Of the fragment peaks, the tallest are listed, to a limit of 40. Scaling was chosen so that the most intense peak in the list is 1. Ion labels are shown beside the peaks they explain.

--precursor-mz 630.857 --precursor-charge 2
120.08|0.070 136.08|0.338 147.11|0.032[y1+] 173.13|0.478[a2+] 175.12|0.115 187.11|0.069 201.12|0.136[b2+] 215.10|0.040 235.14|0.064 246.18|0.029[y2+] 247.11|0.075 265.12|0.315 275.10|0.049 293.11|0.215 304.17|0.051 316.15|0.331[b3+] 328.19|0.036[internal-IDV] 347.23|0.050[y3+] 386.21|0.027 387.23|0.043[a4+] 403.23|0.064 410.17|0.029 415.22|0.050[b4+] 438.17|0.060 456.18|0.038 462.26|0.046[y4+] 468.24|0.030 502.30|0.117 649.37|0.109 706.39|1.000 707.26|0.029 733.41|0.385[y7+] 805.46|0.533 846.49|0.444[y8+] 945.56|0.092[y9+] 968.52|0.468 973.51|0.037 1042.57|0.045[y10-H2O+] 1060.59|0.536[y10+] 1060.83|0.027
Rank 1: SIDVLTGLDTVK - 99%
Theoretical neutral mass: 1259.6973 Da
Explained intensity: 41%
Backbone bonds with an ion: 8 of 11
From protein: Adenylosuccinate synthetase (purA, P65884)
Protein's organism: Staphylococcus aureus
Observed mass: 1259.699 Da
Order taken from the database: S1-I2, T6-L8

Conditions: The sample is from Staphylococcus aureus. For digestion, trypsin was used. Mass spectrometer used: Orbitrap Fusion Lumos.